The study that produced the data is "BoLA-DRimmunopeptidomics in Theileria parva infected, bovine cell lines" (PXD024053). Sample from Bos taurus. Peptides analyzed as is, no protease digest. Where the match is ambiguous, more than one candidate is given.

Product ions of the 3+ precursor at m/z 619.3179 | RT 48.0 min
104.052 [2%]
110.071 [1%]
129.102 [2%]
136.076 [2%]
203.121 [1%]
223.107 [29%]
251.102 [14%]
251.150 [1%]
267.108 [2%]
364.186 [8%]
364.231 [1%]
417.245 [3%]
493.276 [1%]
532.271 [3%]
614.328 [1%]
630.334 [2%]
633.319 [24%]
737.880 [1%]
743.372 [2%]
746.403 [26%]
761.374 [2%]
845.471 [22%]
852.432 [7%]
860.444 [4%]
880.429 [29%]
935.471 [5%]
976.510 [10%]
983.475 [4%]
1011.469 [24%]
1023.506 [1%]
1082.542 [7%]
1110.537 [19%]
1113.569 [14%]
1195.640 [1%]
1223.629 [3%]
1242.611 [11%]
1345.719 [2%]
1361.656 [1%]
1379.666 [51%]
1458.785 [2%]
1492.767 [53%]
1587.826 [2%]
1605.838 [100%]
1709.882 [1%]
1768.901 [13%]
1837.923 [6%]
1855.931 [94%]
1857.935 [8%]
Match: SYLIHEHMVITDRIE [very strong, 99%]
Matched intensity: 94%
Bond coverage: 12 of 14
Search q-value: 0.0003
Species: Bos taurus
Precursor neutral mass: 1854.932 Da
Peaks accounted for:
* 417.245 = y3
* 532.271 = y4
* 633.319 = y5
* 746.403 = y6
* 845.471 = y7
* 976.510 = y8
* 1113.569 = y9
* 1242.611 = y10
* 1379.666 = y11
* 1492.767 = y12
* 1605.838 = y13
* 1768.901 = y14
* 251.102 = b2
* 364.186 = b3
* 614.328 = b5
* 743.372 = b6
* 880.429 = b7
* 1011.469 = b8
* 1110.537 = b9
* 1223.629 = b10
* 1361.656 = y11-H2O
* 737.880 = y12-H2O^2+
* 1587.826 = y13-H2O
* 223.107 = a2
* 852.432 = a7
* 983.475 = a8
* 1082.542 = a9
* 1855.931 = p
* 251.150 = internal IH
* 267.108 = internal HE
* 364.231 = internal LIH
* 493.276 = internal LIHE
* 104.052 = immonium M
* 110.071 = immonium H
* 136.076 = immonium Y